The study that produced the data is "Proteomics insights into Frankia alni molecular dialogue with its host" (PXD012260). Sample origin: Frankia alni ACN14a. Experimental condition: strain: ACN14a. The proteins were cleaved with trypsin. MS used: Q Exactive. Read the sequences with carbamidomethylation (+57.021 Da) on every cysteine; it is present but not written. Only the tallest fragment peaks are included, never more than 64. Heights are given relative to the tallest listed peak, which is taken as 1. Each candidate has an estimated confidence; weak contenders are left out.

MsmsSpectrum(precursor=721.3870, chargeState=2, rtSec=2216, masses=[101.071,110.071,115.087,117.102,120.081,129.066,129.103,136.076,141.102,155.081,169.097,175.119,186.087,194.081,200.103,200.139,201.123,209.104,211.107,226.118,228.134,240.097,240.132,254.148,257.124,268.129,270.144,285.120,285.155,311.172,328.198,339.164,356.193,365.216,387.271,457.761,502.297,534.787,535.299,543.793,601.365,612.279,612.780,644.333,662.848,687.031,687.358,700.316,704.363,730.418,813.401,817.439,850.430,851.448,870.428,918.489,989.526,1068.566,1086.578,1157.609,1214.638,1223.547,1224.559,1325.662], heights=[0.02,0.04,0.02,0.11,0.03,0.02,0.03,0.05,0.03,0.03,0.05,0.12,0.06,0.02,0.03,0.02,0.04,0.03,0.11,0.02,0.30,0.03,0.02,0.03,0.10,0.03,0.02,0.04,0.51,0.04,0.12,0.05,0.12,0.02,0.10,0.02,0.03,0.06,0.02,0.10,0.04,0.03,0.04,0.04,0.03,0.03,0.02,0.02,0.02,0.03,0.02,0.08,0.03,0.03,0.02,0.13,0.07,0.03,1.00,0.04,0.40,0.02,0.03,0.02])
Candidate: VQGAPATSEVDLVR [99%]
PTMs: none; Calculated monoisotopic mass: 1440.7573 Da; Mass error: +1.5 ppm; Intensity explained: 79%; Protein: RNA polymerase ECF-subfamily sigma factor (FRAAL3705, Q0RJG4); Residues: 195-208; Protein's organism: Frankia alni; Measured neutral mass: 1440.759 Da; Residues the ladder does not order: V1-Q2, S8-E9, L12-V13
Marked peaks: y(1) (175.119), y(3) (387.271), y(4) (502.297), y(5) (601.365), y(7) (817.439), y(8) (918.489), y(9) (989.526), y(10) (1086.578), y(10)++ (543.793), y(11) (1157.609), y(12) (1214.638), b(2) (228.134), b(3) (285.155), b(4) (356.193), y(10)-H2O (1068.566), y(10)-H2O++ (534.787), y(13)-NH3 (1325.662), y(13)-H2O++ (662.848), b(2)-NH3 (211.107), b(3)-NH3 (268.129), b(4)-NH3 (339.164), a(2) (200.139), a(4) (328.198), int GA (129.066), int AP-CO (141.102), int AP (169.097), int QG (186.087), int GAP (226.118), int APA (240.132), int QGA (257.124), int PAT (270.144), Imm-Q (101.071)